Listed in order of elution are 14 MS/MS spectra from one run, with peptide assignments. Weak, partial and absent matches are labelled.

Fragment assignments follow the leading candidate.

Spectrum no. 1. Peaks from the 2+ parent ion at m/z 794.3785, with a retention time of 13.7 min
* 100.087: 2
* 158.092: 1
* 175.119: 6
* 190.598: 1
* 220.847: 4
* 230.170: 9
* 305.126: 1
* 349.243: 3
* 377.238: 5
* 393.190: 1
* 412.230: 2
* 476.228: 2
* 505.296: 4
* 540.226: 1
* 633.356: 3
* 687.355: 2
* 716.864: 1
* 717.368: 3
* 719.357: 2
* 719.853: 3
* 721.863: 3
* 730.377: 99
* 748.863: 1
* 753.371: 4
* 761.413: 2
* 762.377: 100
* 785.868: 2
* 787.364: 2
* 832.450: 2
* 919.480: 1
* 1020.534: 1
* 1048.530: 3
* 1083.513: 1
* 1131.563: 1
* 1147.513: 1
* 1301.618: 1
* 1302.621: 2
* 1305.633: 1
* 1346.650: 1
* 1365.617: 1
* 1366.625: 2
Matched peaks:
  158.092 y1-NH3
  175.119 y1
  230.170 whole tag
  305.126 y2-NH3
  349.243 a1
  377.238 b1
  393.190 y3
  476.228 y4-CH4SO
  505.296 b2
  540.226 y4
  633.356 b3
  761.413 b4
  762.377 parent-CH4SO++
  785.868 parent-NH3++
  832.450 b5
  919.480 b6
  1020.534 a7
  1048.530 b7
  1131.563 b8-CH4SO
  1147.513 y10-CH4SO
Peptide matches:
1) [TMT6plex]-FQQQASEM[Oxidation]AM[Oxidation]R: 90%
Formula: C62[13C]4H107N18[15N]O22S2 | Mass error: +2.5 ppm | Bonds covered: 9 of 10 | Order not shown by the fragments: A9-M10

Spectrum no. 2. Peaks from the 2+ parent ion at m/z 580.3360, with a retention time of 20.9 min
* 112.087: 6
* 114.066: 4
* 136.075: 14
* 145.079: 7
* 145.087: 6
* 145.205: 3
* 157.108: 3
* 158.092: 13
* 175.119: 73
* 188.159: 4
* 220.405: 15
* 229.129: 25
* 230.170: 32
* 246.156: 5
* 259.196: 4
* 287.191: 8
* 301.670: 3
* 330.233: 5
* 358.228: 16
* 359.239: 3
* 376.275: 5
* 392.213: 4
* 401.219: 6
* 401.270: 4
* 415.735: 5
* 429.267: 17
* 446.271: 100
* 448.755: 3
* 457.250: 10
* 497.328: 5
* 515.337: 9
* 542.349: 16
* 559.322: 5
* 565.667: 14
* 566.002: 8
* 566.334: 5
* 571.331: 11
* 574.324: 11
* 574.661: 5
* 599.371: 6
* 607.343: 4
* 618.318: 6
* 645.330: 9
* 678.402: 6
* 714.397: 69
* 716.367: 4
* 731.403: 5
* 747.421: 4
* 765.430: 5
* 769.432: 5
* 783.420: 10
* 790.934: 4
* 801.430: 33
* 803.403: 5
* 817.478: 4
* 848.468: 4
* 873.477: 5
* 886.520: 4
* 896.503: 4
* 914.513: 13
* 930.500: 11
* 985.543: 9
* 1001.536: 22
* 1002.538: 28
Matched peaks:
  112.087 imm(R-NH3)
  157.108 y1-H2O
  158.092 y1-NH3
  175.119 y1
  229.129 y2-NH3
  230.170 whole tag
  246.156 y2
  259.196 a1
  287.191 b1
  330.233 a2
  358.228 b2
  359.239 y3
  401.270 a3
  429.267 b3
  446.271 y4
  542.349 b4
  571.331 parent-H2O++
  599.371 b5
  618.318 y6
  714.397 b6
  731.403 y7
  783.420 b7-H2O
  801.430 b7
  873.477 y9
  886.520 a8
  896.503 b8-H2O
  914.513 b8
  985.543 b9
Peptide matches:
1) [TMT6plex]-GAALGDSIAR: 99%
Formula: C46[13C]4H87N14[15N]O16 | Mass error: +1.3 ppm | Bonds covered: 9 of 9 | Order not shown by the fragments: none
Probably co-isolated: [TMT6plex]-VVSYSTASASTPGQR, charge 3, m/z 580.64; its peaks: y4 457.250, b3 515.337, y6 645.330, b4 678.402, y7 716.367, b5 765.430, y8 803.403

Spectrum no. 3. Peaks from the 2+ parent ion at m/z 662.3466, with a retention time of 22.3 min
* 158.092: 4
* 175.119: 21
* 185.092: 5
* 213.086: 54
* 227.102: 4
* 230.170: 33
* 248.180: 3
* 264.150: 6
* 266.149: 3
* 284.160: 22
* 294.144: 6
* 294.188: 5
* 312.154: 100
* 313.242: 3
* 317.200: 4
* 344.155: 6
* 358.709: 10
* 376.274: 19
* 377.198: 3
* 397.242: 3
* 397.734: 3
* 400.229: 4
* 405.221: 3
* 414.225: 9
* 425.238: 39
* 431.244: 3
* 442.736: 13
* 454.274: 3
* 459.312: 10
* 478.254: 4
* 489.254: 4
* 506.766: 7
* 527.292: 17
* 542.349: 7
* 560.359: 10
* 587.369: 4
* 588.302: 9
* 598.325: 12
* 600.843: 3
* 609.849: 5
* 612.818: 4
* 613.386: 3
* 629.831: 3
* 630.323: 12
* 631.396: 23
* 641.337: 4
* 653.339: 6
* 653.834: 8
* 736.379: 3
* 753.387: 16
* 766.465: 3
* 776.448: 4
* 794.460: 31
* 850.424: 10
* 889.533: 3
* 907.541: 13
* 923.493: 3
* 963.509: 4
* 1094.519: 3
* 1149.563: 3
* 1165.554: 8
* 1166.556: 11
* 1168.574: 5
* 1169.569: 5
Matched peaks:
  158.092 y1-NH3
  175.119 y1
  230.170 whole tag
  317.200 b1
  344.155 y3-NH3
  414.225 b2-NH3
  431.244 b2
  588.302 y5
  653.339 parent-H2O++
  653.834 parent-NH3++
  736.379 b5
  850.424 b6
  963.509 b7
  1149.563 b9
Peptide matches:
1) [TMT6plex]-SNASFNIGER: 90%
Formula: C53[13C]4H91N16[15N]O19 | Mass error: +0.4 ppm | Bonds covered: 6 of 9 | Order not shown by the fragments: A3-F5, G8-E9

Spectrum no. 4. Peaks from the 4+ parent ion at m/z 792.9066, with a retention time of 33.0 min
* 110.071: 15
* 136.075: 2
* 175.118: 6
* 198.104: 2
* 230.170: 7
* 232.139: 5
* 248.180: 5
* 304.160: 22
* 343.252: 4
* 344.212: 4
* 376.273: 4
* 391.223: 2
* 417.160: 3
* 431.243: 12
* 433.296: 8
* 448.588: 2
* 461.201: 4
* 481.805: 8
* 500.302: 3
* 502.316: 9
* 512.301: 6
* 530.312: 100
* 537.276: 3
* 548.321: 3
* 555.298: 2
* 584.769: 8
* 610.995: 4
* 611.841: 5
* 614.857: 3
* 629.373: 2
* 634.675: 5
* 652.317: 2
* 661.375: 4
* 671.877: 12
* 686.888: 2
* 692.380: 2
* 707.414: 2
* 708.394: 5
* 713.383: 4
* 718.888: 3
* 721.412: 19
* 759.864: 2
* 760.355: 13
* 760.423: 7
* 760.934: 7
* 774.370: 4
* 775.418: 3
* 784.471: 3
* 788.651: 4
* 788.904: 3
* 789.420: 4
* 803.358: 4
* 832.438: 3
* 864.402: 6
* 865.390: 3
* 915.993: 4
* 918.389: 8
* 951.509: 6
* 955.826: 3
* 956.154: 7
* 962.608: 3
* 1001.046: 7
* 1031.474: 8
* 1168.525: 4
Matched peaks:
  110.071 imm(H)
  136.075 imm(Y)
  175.118 y1
  230.170 whole tag
  304.160 y2
  461.201 int. PYEA
  481.805 b4++
  584.769 y10++
  610.995 b11+++
  614.857 b6++
  634.675 b12+++
  671.877 b7++
  713.383 b14+++
  721.412 b8++
  760.934 b9-H2O++
  788.651 parent-NH3++++
  788.904 parent-NH3++++ 13C
  789.420 b16+++
  803.358 y7
  864.402 y15++
  915.993 b11++
  918.389 y8
  951.509 b12++
  955.826 b21+++
  956.154 b21+++ 13C
  962.608 b4
  1001.046 b13++
  1031.474 y9
  1168.525 y10
Peptide matches:
1) [TMT6plex]-K[TMT6plex]FLDEHNVPYEAVHLDQAQGDER: 99%
Formula: C134[13C]8H216N36[15N]2O44 | Mass error: -2.2 ppm | Bonds covered: 12 of 22 | Order not shown by the fragments: K1-D4, E5-H6, P9-E11, Q17-D21

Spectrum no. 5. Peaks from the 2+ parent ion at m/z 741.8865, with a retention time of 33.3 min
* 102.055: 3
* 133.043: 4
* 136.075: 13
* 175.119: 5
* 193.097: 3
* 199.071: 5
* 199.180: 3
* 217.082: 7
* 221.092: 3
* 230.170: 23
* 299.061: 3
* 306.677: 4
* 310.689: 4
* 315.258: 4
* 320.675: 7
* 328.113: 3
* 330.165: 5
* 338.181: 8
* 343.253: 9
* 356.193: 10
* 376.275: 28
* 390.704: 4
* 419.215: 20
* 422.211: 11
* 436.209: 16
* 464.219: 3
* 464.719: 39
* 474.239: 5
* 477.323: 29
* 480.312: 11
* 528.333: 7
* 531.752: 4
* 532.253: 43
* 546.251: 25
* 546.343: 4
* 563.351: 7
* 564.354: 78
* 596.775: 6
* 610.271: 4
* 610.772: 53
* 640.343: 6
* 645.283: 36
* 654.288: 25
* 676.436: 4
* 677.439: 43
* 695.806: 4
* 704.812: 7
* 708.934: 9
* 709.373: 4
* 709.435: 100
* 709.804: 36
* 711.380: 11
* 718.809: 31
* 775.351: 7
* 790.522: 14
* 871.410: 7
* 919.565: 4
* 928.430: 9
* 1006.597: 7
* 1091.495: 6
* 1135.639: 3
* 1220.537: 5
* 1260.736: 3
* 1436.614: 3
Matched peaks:
  102.055 imm(E)
  136.075 imm(Y)
  175.119 y1
  230.170 whole tag
  338.181 y2
  474.239 b2
Peptide matches:
1) [TMT6plex]-EDVASALTEYR: 90%
Formula: C61[13C]4H104N15[15N]O23 | Mass error: +1.3 ppm | Bonds covered: 3 of 10 | Order not shown by the fragments: E1-D2, V3-E9
Probably co-isolated: [TMT6plex]-IHC[Carbamidomethyl]AC[Carbamidomethyl]GYESELLSTK[TMT6plex], charge 3, m/z 742.72; its peaks: y1 376.275, y2 477.323, b2 480.312, y3 564.354, b3 640.343, y4 677.439, b4 711.380, y5 790.522, b5 871.410, y6 919.565, b6 928.430, y7 1006.597, b7 1091.495, y8 1135.639, b8 1220.537, b10 1436.614

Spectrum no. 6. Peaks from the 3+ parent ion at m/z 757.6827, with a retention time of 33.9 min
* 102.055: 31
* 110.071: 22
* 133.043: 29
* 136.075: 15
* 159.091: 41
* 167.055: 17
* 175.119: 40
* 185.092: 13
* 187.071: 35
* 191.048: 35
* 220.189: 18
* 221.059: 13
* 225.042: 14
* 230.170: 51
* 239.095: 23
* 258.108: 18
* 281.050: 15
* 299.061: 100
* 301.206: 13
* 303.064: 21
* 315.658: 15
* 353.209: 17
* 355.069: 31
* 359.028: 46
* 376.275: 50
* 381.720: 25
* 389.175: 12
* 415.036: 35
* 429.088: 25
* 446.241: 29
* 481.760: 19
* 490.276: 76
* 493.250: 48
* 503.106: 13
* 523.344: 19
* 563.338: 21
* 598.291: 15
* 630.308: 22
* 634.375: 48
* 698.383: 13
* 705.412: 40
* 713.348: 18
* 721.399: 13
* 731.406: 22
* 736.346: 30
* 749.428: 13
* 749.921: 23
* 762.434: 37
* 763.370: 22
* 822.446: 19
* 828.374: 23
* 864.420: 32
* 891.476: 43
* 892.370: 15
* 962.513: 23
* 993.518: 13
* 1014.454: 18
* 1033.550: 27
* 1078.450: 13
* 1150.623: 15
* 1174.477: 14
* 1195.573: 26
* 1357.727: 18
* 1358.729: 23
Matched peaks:
  102.055 imm(E)
  110.071 imm(H)
  133.043 imm(C(cam))
  136.075 imm(Y)
  159.091 imm(W)
  175.119 y1
  230.170 whole tag
  258.108 int. AGE
  315.658 y5++
  389.175 y6++
  493.250 y4
  563.338 b3
  630.308 y5
  634.375 b4
  705.412 b5
  713.348 y6-CH4SO
  736.346 parent-CH4SO+++
  762.434 b6
  828.374 y7-CH4SO
  891.476 b7
  892.370 y7
  962.513 b8
  1014.454 y8-CH4SO
  1033.550 b9
  1078.450 y8
  1174.477 y9-CH4SO
Peptide matches:
1) [TMT6plex]-GLYAAGEAAC[Carbamidomethyl]WDM[Oxidation]HGFNR: 99%
Formula: C96[13C]4H144N27[15N]O29S2 | Mass error: +2.8 ppm | Bonds covered: 13 of 17 | Order not shown by the fragments: G1-Y3, G15-N17

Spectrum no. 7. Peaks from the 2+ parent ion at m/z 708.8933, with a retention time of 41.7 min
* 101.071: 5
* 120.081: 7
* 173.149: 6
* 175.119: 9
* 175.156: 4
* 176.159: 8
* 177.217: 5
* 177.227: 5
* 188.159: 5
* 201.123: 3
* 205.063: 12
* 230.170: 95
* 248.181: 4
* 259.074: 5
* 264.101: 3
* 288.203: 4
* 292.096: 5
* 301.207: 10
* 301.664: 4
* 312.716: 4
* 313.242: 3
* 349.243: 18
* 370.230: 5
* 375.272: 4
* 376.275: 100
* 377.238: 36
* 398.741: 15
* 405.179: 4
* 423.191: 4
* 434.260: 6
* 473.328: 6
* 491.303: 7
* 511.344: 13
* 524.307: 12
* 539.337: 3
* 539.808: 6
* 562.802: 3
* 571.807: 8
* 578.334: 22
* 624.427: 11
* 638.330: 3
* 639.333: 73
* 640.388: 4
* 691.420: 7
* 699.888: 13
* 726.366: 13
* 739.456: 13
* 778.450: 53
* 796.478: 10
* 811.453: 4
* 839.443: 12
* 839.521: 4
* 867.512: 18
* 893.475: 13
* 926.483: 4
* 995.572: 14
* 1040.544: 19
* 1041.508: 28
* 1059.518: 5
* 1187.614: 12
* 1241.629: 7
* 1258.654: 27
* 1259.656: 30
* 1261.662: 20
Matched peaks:
  120.081 imm(F)
  201.123 int. SI
  230.170 whole tag
  349.243 a1
  376.275 y1
  377.238 b1
  491.303 y2
  524.307 b2
  578.334 y3
  639.333 b3
  691.420 y4
  699.888 parent-H2O++
  726.366 b4
  778.450 y5
  811.453 a5
  839.443 b5
  893.475 y6
  926.483 b6
  1040.544 y7
  1041.508 b7
Peptide matches:
1) [TMT6plex]-FFDSISDK[TMT6plex]: 99%
Formula: C60[13C]8H103N11[15N]2O19 | Mass error: +1.3 ppm | Bonds covered: 7 of 7 | Order not shown by the fragments: none

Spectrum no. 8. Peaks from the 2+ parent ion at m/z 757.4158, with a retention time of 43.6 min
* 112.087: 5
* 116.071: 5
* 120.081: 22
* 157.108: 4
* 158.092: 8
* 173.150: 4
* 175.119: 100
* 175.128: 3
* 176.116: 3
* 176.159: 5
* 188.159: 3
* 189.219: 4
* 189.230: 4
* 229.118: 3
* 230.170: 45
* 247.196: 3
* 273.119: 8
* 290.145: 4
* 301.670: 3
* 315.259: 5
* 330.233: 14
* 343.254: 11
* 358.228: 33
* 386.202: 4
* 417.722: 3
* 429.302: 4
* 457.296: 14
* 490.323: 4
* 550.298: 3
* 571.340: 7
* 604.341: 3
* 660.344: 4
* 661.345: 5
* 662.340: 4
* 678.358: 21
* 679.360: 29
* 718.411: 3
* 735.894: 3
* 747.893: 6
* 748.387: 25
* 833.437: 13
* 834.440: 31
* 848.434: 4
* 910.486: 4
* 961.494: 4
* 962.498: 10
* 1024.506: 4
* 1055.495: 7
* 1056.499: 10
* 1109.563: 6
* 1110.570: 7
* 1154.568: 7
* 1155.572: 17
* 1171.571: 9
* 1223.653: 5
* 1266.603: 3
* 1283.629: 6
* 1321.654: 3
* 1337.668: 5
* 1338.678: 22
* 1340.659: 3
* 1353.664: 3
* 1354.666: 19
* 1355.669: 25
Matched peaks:
  112.087 imm(R-NH3)
  120.081 imm(F)
  157.108 y1-H2O
  158.092 y1-NH3
  175.119 y1
  230.170 whole tag
  315.259 a1
  343.254 b1
  490.323 b2
  604.341 y5
  910.486 b6
  1024.506 y9
  1171.571 y10
Peptide matches:
1) [TMT6plex]-IFFSGEITTNR: 90%
Formula: C66[13C]4H109N16[15N]O20 | Mass error: +2.1 ppm | Bonds covered: 4 of 10 | Order not shown by the fragments: F3-E6, I7-N10
Probably co-isolated: [TMT6plex]-QVNFDQFLDR, charge 2, m/z 755.90; its peaks: y2 290.145, b2 457.296, y4 550.298, b3 571.340, y5 678.358, b4 718.411, b5 833.437, b6 961.494

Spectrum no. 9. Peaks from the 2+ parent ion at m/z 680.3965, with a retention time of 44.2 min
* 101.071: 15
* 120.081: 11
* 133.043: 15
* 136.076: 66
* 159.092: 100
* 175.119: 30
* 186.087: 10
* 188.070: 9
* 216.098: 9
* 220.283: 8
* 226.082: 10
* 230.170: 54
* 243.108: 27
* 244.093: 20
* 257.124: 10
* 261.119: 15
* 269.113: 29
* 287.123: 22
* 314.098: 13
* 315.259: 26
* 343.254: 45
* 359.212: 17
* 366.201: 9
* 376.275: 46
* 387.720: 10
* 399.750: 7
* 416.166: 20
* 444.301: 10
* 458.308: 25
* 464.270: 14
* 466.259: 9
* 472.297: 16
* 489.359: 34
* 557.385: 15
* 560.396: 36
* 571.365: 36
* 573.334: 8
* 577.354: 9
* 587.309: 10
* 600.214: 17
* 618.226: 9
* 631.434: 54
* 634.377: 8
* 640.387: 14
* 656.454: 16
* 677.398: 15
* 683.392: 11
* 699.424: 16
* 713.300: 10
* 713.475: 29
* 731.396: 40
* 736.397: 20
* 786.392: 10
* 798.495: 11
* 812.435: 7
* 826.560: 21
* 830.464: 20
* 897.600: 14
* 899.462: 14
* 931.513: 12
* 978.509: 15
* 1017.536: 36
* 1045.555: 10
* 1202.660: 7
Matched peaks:
  101.071 imm(Q)
  120.081 imm(F)
  175.119 y1
  230.170 whole tag
  315.259 a1
  343.254 b1
  677.398 y5
  683.392 b4
  812.435 b5
  1017.536 y8
Peptide matches:
1) [TMT6plex]-LPQDELFLR: 90%
Formula: C60[13C]4H103N14[15N]O17 | Mass error: +1.7 ppm | Bonds covered: 4 of 8 | Order not shown by the fragments: P2-D4, L6-L8

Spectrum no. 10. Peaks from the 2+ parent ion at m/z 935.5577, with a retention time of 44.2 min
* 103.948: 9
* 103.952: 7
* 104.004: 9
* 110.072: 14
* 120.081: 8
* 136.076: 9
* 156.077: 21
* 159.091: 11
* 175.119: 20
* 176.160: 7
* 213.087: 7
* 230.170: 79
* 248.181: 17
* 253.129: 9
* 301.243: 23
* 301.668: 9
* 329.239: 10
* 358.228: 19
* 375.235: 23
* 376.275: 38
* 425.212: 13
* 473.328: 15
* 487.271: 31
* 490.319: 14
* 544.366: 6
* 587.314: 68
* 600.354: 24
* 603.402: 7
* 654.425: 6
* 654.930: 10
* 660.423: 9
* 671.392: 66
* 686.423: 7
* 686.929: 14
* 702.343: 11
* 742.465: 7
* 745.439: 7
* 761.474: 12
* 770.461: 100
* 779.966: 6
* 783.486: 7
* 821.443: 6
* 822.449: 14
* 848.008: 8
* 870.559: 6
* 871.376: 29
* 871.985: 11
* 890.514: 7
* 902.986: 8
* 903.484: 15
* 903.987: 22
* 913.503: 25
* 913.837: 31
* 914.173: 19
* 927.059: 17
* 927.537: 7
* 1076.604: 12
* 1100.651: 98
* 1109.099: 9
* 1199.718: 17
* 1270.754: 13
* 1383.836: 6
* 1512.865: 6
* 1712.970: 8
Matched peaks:
  230.170 whole tag
  358.228 b1
  376.275 y1
  487.271 b2
  490.319 y2
  600.354 b3
  603.402 y3
  660.423 y4
  671.392 b4
  742.465 a5
  761.474 y5
  770.461 b5
  890.514 y6
  1100.651 y8
  1199.718 y9
  1270.754 y10
  1383.836 y11
Peptide matches:
1) [TMT6plex]-QELAVPLETGLNK[TMT6plex]: 99%
Formula: C78[13C]8H146N18[15N]2O25 | Mass error: +1.7 ppm | Bonds covered: 11 of 12 | Order not shown by the fragments: P6-L7

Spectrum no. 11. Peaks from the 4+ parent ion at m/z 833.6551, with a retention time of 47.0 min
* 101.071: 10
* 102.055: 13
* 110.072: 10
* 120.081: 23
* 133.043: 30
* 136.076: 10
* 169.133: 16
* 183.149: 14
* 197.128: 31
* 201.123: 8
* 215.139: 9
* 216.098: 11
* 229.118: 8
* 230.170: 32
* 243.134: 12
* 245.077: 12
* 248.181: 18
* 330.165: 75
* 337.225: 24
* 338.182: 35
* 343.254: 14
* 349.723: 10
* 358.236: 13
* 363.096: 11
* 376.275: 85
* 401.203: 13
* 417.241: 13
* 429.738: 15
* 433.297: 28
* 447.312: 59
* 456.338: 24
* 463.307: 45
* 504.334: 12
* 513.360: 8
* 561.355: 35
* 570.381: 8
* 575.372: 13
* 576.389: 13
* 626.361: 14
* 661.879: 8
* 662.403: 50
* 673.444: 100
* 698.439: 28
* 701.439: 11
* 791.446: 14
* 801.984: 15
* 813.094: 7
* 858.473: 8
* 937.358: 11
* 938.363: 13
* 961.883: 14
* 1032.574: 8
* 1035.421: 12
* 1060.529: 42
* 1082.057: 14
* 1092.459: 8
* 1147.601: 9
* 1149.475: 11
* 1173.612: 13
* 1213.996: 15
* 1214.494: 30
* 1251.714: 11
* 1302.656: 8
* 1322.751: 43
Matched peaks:
  101.071 imm(Q)
  102.055 imm(E)
  120.081 imm(F)
  133.043 imm(C(cam))
  230.170 whole tag
  330.165 int. TLD
  337.225 y4++
  343.254 b1
  363.096 int. C[Carbamidomethyl]SD
  376.275 y1
  401.203 int. TLDA
  417.241 y5++
  456.338 b2
  463.307 y2
  513.360 b3
  570.381 b4
  576.389 y3
  673.444 y4
  698.439 b5
  858.473 b6
  1032.574 y7
  1060.529 b8
  1147.601 y8
  1173.612 b9
  1302.656 b10
Peptide matches:
1) [TMT6plex]-LIGGQC[Carbamidomethyl]SDIEGGSFC[Carbamidomethyl]C[Carbamidomethyl]TLDAQC[Carbamidomethyl]PLSK[TMT6plex]: 99%
Formula: C133[13C]8H229N35[15N]2O47S4 | Mass error: +4.6 ppm | Bonds covered: 16 of 25 | Order not shown by the fragments: S7-D8, G11-L18, A20-Q21
Probably co-isolated: [TMT6plex]-MDADC[Carbamidomethyl]DPTDFEHQEFLDEIESQAK[TMT6plex], charge 4, m/z 832.88; its peaks: y2 447.312, y3 575.372, y4 662.403, y5 791.446, b6 937.358

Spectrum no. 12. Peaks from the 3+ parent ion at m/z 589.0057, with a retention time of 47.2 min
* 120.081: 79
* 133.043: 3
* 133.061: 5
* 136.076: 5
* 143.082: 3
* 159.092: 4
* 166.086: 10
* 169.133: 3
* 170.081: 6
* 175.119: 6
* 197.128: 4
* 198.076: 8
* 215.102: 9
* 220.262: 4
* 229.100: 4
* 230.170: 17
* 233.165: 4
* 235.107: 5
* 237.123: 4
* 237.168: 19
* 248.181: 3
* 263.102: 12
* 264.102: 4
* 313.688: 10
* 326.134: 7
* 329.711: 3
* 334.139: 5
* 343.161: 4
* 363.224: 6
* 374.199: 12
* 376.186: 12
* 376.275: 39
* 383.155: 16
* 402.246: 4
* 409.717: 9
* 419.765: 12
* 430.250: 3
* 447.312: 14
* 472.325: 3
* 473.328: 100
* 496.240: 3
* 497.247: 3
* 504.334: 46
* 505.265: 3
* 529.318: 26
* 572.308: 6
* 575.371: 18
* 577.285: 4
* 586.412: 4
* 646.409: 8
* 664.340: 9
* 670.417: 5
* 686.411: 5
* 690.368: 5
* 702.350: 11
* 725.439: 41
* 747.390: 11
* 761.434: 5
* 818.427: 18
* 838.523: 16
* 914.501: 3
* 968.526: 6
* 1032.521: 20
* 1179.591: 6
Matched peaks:
  120.081 imm(F)
  215.102 int. VD
  230.170 whole tag
  235.107 int. DF-CO
  237.168 y2++
  263.102 int. DF
  343.161 int. GAVD
  376.186 int. DFI
  376.275 y1
  473.328 y2
  529.318 y8-H2O++
  577.285 b3
  586.412 y3
  690.368 b4
  747.390 b5
  818.427 b6
  968.526 b8-CH4SO
  1032.521 b8
  1179.591 b9
Peptide matches:
1) [TMT6plex]-AM[Oxidation]ELGAVDFIPK[TMT6plex]: 99%
Formula: C75[13C]8H135N15[15N]2O22S | Mass error: +3.1 ppm | Bonds covered: 8 of 11 | Order not shown by the fragments: A1-E3, V7-D8

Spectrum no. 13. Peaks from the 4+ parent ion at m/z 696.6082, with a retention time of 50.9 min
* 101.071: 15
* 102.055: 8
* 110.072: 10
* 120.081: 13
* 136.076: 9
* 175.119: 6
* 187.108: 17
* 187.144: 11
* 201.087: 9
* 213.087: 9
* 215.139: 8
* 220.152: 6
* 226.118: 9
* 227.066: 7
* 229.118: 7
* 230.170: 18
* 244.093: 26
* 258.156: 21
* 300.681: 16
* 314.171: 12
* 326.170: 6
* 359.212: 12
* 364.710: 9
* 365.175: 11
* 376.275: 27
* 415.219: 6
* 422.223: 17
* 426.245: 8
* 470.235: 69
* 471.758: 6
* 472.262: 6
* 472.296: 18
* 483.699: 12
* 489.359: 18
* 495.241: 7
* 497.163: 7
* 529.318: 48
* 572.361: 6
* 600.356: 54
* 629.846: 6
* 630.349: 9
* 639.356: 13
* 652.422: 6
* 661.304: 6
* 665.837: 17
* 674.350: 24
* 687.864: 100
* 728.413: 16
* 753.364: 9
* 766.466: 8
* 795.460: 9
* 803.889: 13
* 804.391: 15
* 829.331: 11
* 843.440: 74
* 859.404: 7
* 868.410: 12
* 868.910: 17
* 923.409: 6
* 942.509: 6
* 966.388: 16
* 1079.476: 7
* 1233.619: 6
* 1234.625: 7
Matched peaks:
  101.071 imm(Q)
  102.055 imm(E)
  136.076 imm(Y)
  230.170 whole tag
  359.212 b1
  376.275 y1
  489.359 y2
  652.422 y3
  766.466 y4
Peptide matches:
1) [TMT6plex]-EGPSM[Oxidation]AQGGESPTLIDAMNYLK[TMT6plex]: 35%
2) [TMT6plex]-EGPSMAQGGESPTLIDAM[Oxidation]NYLK[TMT6plex]: 25%
3) none of these: 40%

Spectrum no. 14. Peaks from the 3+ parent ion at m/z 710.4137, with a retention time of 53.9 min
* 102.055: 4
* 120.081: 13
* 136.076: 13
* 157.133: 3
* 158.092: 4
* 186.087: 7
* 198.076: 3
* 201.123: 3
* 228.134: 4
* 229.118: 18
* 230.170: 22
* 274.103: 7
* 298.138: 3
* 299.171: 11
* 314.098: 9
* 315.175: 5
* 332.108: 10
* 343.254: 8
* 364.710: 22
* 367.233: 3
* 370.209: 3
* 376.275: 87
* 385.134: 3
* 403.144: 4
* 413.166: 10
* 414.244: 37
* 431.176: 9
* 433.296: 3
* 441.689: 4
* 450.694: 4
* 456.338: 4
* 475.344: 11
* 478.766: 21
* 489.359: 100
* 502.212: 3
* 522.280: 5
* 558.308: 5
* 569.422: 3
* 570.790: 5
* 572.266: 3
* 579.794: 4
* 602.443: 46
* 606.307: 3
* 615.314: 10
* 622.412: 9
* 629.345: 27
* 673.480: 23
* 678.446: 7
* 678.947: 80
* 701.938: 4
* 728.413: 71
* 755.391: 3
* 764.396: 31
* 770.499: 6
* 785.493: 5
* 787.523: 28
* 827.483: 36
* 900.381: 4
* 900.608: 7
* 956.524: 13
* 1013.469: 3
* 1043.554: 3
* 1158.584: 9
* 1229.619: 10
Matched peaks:
  102.055 imm(E)
  158.092 int. NA-CO
  186.087 int. NA
  201.123 int. VE-CO
  228.134 int. LN
  229.118 int. VE
  230.170 whole tag
  274.103 int. SDA
  299.171 int. ALN
  314.098 int. ESD-H2O
  332.108 int. ESD
  370.209 int. ALNA
  376.275 y1
  403.144 int. ESDA
  431.176 int. VESD
  489.359 y2
  558.308 b3
  602.443 y3
  629.345 b4
  673.480 y4
  728.413 b5
  770.499 y5-NH3
  787.523 y5
  827.483 b6
  900.608 y6
  956.524 b7
  1043.554 b8
  1158.584 b9
  1229.619 b10
Peptide matches:
1) [TMT6plex]-DVNAVVESDALNAILK[TMT6plex]: 99%
Formula: C88[13C]8H163N21[15N]2O30 | Mass error: +2.2 ppm | Bonds covered: 13 of 15 | Order not shown by the fragments: D1-N3

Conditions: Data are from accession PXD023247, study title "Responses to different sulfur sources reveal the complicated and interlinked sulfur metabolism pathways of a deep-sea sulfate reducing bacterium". In terms of species, the sample is from Oceanidesulfovibrio marinus. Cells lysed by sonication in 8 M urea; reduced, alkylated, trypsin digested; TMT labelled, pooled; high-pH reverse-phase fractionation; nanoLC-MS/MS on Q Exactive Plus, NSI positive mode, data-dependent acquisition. Conditions of this sample: run type: fraction series; strain: CS1; material: cells. Enzyme used for proteolysis: trypsin. MS/MS on Q Exactive Plus, fragmentation by HCD.